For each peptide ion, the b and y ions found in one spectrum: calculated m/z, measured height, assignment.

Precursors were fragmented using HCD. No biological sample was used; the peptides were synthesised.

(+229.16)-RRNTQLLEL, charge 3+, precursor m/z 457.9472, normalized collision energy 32
620.870: 100 b8++, 499.806: 92 b6++, 556.349: 80 b7++, 132.102: 44 y1, 443.264: 36 b5++, 379.235: 4 b4++, 261.145: 3 y2, 328.711: 2 b3++
386.271: 1 b1

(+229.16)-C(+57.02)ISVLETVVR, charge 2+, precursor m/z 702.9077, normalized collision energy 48
175.119: 100 y1, 390.201: 84 b1, 590.317: 76 b3, 689.385: 64 b4, 802.469: 32 b5, 474.303: 30 y4, 503.285: 27 b2, 931.512: 18 b6
274.187: 14 y2, 373.256: 11 y3, 902.531: 9 y8, 716.430: 7 y6, 1015.615: 6 y9, 603.346: 4 y5, 1032.560: 4 b7, 815.499: 3 y7

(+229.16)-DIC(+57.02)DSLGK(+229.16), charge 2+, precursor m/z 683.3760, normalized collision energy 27
633.413: 100 y4, 733.339: 97 b4, 345.197: 48 b1, 433.297: 32 y2, 458.281: 28 b2, 908.471: 27 y6, 1021.555: 19 y7, 748.440: 14 y5
376.276: 13 y1, 618.312: 13 b3, 546.381: 11 y3, 820.371: 11 b5, 933.455: 10 b6, 990.476: 5 b7

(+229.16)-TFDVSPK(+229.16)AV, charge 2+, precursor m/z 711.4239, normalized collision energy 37
593.313: 100 b3, 643.434: 72 y4, 730.466: 41 y5, 779.414: 40 b5, 829.534: 39 y6, 331.218: 30 b1, 617.366: 30 b7++, 692.382: 27 b4
652.884: 23 b8++, 1091.630: 12 y8, 944.561: 11 y7, 478.286: 10 b2, 546.381: 4 y3

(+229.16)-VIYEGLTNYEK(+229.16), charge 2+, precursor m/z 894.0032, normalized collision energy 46
329.239: 100 b1, 442.323: 43 b2, 376.276: 22 y1, 605.386: 15 b3, 734.429: 14 b4, 791.450: 13 b5, 505.318: 9 y2, 668.382: 6 y3
782.425: 3 y4, 883.472: 2 y5, 904.534: 2 b6, 1005.582: 1 b7

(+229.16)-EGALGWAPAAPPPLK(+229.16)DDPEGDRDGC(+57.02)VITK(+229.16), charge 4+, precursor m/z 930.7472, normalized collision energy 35
914.493: 100 b7, 788.404: 96 y12++, 657.377: 73 b5, 843.456: 62 b6, 856.456: 32 y19+++, 1575.800: 32 y12, 600.355: 31 b4, 487.271: 30 b3
1082.583: 22 b9, 1153.620: 22 b10, 1235.654: 18 y18++, 589.332: 17 y8++, 1284.181: 16 y19++, 376.276: 15 y1, 824.105: 15 y18+++, 906.528: 14 y6
477.323: 13 y2, 675.356: 13 y10++, 359.213: 10 b1, 1187.128: 10 y17++, 845.917: 9 y13++, 1177.656: 9 y8, 416.234: 7 b2, 590.407: 7 y3
791.754: 6 y17+++, 1021.555: 6 y7, 1073.091: 6 b17++, 1349.704: 5 y10, 1011.546: 4 b8, 1690.827: 4 y13, 849.507: 3 y5, 936.165: 3 y22+++
689.476: 2 y4, 880.135: 2 y20+++, 1082.059: 2 y15++, 1138.601: 2 y16++, 1319.699: 2 y20++, 646.845: 1 y9++, 959.844: 1 y23+++

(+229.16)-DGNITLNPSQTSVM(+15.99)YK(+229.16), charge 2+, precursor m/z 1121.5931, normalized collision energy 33
957.520: 100 b7, 376.276: 71 y1, 730.393: 69 b5, 516.262: 62 b3, 629.346: 60 b4, 843.477: 56 b6, 345.197: 46 b1, 539.339: 42 y2
686.374: 33 y3, 1285.666: 23 y9, 402.219: 10 b2, 872.475: 10 y5, 973.523: 8 y6, 1269.664: 6 b10, 1399.709: 6 y10, 785.443: 4 y4
1054.573: 4 b8, 1141.605: 4 b9, 1370.711: 4 b11, 1457.743: 4 b12, 1512.793: 4 y11, 1101.581: 2 y7, 1188.613: 2 y8, 1556.812: 2 b13
1613.841: 2 y12

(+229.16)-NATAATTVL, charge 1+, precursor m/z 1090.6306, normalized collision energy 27
959.536: 100 b8, 860.468: 76 b7, 658.372: 73 b5, 759.420: 67 b6, 587.335: 51 b4, 516.298: 29 b3, 415.250: 23 b2, 344.213: 12 b1

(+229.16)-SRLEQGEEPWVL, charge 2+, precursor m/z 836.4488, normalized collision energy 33
721.367: 100 b10++, 628.328: 91 b9++, 770.901: 59 b11++, 579.801: 49 b8++, 1158.595: 26 b8, 515.280: 14 b7++, 514.302: 10 y4, 1029.553: 8 b7
231.170: 7 y2, 1441.727: 6 b10, 715.430: 5 b4, 843.489: 3 b5, 473.303: 2 b2, 132.102: 1 y1, 417.250: 1 y3, 450.759: 1 b6++

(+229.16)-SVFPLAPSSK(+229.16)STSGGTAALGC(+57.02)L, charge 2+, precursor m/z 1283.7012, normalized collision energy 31
563.339: 100 b3, 844.513: 67 b6, 416.271: 47 b2, 773.476: 37 b5, 1053.086: 36 b18++, 1109.628: 25 b19++, 317.202: 23 b1, 1017.567: 23 b17++
1722.889: 14 y16, 982.049: 13 b16++, 1138.139: 10 b20++, 292.133: 7 y2, 1002.535: 7 y19++, 931.525: 6 b15++, 660.392: 5 b4, 780.464: 5 b11++
1218.154: 5 b21++, 830.987: 4 b12++, 861.948: 4 y16++, 874.503: 4 b13++, 1793.927: 4 y17, 349.154: 3 y3, 1076.069: 3 y20++

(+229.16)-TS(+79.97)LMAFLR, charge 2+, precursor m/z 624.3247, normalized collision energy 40
175.119: 100 y1, 750.433: 26 y6, 331.218: 21 b1, 506.309: 17 y4, 813.378: 17 b5, 742.341: 14 b4, 637.349: 13 y5, 435.271: 10 y3
288.203: 9 y2, 498.216: 7 b2, 960.446: 7 b6, 611.300: 5 b3

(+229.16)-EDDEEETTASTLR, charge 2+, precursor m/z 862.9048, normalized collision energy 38
589.267: 100 b3, 175.119: 79 y1, 474.240: 68 b2, 1136.543: 53 y10, 847.352: 50 b5, 976.394: 42 b6, 359.213: 36 b1, 718.309: 34 b4
749.415: 34 y7, 1251.570: 32 y11, 878.458: 26 y8, 1007.500: 21 y9, 1077.442: 17 b7, 547.320: 16 y5, 1366.597: 16 y12, 288.203: 13 y2
476.283: 11 y4, 648.367: 10 y6, 1249.527: 10 b9, 389.251: 9 y3, 1178.490: 8 b8, 1336.559: 6 b10, 1550.691: 6 b12

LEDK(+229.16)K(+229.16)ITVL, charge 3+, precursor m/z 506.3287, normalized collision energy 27
536.842: 100 b5++, 593.384: 100 b6++, 643.908: 82 b7++, 637.926: 36 y7++, 693.442: 36 b8++, 231.170: 27 y2, 702.447: 18 y8++, 132.102: 9 y1
243.134: 9 b2

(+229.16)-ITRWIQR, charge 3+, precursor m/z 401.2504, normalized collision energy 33
175.119: 100 y1, 300.705: 75 b3++, 416.262: 72 y3, 602.341: 63 y4, 514.316: 61 b6++, 303.178: 59 y2, 450.287: 46 b5++, 343.254: 33 b1
393.745: 31 b4++, 430.248: 25 y6++, 444.302: 15 b2